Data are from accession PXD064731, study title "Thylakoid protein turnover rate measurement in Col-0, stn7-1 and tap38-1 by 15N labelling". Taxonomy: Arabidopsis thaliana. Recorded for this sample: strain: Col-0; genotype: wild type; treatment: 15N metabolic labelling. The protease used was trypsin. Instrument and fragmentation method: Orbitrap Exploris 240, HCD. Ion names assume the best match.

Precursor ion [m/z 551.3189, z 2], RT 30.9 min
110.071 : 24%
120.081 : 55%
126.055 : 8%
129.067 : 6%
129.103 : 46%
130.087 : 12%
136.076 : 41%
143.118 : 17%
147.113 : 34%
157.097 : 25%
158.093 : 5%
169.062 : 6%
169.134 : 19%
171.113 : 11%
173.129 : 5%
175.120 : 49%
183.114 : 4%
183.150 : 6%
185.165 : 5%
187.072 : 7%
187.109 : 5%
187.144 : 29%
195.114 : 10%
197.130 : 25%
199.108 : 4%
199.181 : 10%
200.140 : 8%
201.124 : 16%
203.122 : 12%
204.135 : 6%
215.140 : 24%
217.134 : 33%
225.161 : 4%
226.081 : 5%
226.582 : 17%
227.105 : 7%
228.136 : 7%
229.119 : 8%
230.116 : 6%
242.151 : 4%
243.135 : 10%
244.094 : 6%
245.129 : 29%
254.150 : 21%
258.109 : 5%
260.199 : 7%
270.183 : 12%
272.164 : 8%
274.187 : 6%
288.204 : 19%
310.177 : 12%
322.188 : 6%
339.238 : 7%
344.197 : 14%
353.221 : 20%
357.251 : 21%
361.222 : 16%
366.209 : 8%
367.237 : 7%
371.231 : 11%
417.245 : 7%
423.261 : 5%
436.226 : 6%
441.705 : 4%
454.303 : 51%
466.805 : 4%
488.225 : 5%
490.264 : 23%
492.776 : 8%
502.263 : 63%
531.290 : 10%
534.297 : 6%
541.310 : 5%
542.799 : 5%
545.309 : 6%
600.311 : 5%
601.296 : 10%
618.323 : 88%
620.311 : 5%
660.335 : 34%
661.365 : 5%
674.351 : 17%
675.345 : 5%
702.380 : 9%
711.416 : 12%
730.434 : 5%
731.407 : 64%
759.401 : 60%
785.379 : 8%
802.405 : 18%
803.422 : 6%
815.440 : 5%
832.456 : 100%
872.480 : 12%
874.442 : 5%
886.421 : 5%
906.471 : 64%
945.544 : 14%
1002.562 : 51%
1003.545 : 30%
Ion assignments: 129.103 is a2, 157.097 is b2, 158.093 is y1-NH3, 175.120 is y1, 254.150 is int(GLT-H2O), 270.183 is b3, 272.164 is int(GLT), 274.187 is y2, 344.197 is y3-NH3, 353.221 is b4-H2O, 361.222 is y3, 366.209 is y6^2, 371.231 is b4, 490.264 is y4, 492.776 is y9-H2O^2, 600.311 is y5-H2O, 601.296 is y5-NH3, 618.323 is y5, 731.407 is y6, 832.456 is y7, 945.544 is y8, 1002.562 is y9
First choice: VGLTIQESVR [almost certain]
Modifications: none; Calculated monoisotopic mass: 1100.6190 Da; Mass error: +3.9 ppm; Intensity explained: 35%; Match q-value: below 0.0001; Precursor neutral mass: 1100.623 Da; Order not shown by the fragments: none
Further peaks fit a co-eluting peptide: VPFVEEQVR/2 at m/z 551.80, with 197.130 is b2, 531.290 is y4, 660.335 is y5, 759.401 is y6, 906.471 is y7